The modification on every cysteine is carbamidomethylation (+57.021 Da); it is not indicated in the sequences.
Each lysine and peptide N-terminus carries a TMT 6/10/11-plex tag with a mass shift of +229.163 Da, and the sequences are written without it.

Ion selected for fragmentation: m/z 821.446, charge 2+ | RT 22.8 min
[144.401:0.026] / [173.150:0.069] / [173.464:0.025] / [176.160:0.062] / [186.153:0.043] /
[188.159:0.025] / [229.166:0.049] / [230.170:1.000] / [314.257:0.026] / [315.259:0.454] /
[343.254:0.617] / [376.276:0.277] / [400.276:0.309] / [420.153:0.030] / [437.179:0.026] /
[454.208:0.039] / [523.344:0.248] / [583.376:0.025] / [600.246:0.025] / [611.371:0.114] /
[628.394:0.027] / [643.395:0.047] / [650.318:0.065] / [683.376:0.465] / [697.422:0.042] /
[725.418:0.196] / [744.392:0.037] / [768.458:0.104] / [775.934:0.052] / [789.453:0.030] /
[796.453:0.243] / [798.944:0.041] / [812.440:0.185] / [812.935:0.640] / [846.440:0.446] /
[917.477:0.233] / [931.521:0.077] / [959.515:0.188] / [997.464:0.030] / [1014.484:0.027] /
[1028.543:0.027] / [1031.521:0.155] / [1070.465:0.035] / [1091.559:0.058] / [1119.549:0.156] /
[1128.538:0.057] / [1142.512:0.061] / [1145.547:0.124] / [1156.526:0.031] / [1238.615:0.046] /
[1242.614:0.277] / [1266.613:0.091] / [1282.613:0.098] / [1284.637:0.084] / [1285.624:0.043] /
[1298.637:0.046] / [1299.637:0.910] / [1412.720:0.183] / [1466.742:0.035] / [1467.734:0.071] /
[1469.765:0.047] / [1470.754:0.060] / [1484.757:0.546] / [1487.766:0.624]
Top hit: IGPNNAYCFK - 99%
Modifications: only the fixed ones
Chemical formula: C69[13C]8H118N16[15N]2O19S
Cleavages seen: 8 of 9
Observed mass: 1640.877 Da
Stretches of unproven order: P3-N4
Peak assignments: 230.17: whole tag, 315.26: a1, 343.25: b1, 376.28: y1, 400.28: b2, 523.34: y2, 583.38: a4, 611.37: b4, 650.32: y9^2, 683.38: y3, 697.42: a5, 725.42: b5, 768.46: a6, 796.45: b6, 812.44: parent-H2O^2, 812.94: parent-NH3^2, 846.44: y4, 917.48: y5, 931.52: a7, 959.52: b7, 1014.48: y6-NH3, 1031.52: y6, 1091.56: a8, 1119.55: b8, 1128.54: y7-NH3, 1238.62: a9, 1242.61: y8, 1266.61: b9, 1282.61: y9-NH3, 1299.64: y9

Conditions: The sample was sourced from Chlamydomonas reinhardtii. Cells grown in TAP or nitrogen-free TAP under continuous light at 25 °C; extracellular vesicles isolated from culture medium and proteins analysed by LC-MS/MS on an Orbitrap Fusion. The sample: material: extracellular vesicles from culture medium. Cleavage enzyme: trypsin. The measurements used Orbitrap Fusion as the mass spectrometer and HCD for fragmentation.